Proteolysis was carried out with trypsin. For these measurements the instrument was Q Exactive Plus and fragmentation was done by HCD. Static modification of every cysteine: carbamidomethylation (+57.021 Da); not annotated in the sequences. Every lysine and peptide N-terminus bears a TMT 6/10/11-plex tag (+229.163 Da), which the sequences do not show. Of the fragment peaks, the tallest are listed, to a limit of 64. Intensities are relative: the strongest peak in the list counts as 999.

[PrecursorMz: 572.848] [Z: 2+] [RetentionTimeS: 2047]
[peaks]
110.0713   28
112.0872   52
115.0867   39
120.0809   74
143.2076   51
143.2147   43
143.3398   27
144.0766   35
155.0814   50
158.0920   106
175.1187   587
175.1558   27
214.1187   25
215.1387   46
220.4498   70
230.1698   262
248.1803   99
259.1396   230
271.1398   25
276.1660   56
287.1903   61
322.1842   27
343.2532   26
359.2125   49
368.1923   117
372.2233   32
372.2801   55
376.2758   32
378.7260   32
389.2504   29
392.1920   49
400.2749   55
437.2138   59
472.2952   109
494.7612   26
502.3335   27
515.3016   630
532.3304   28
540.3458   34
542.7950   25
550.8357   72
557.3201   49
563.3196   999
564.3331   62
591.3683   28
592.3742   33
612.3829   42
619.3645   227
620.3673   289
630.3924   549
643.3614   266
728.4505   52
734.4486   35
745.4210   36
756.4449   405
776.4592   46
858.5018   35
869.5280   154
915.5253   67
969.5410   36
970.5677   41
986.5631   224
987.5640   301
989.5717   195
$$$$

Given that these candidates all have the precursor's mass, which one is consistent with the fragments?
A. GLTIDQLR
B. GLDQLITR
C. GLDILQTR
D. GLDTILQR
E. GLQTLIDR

GLDQLITR, option B.

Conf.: near certain
Explained peaks: 112.09 imm. R-NH3, 158.09 y1-NH3, 175.12 y1, 215.14 internal IT, 230.17 intact tag, 259.14 y2-NH3, 276.17 y2, 287.19 b1, 372.22 y3-NH3, 372.28 a2, 389.25 y3, 400.27 b2, 502.33 y4, 515.30 b3, 564.33 precursor-NH3++, 612.38 y5-H2O, 630.39 y5, 643.36 b4, 728.45 a5, 745.42 y6, 756.44 b5, 858.50 y7, 869.53 b6, 970.57 b7